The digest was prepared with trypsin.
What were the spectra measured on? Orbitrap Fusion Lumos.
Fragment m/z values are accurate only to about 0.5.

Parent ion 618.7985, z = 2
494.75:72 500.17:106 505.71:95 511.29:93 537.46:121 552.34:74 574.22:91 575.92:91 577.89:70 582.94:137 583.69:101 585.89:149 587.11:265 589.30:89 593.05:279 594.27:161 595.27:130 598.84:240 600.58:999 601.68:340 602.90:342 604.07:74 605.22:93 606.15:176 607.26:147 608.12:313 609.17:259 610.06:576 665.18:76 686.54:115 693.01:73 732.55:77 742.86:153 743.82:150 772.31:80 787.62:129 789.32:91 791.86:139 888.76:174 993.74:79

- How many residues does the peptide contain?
  11 residues in total.

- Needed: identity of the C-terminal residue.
  Residue: lysine (K).

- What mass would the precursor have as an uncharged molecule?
  1235.582 Da = 2 × (m/z − 1.00728).

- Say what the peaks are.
  537.46 = y10(2+) | 610.06 = prec-H2O(2+) | 686.54 = y6 | 787.62 = y7 | 888.76 = y8 | 993.74 = b9

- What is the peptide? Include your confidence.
  YGQTTANEQPK 0.98

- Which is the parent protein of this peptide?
  serine--tRNA ligase (SELMODRAFT_105474, D8S0A8), residues 373 to 383; the same sequence is also encoded elsewhere (other genes: 1).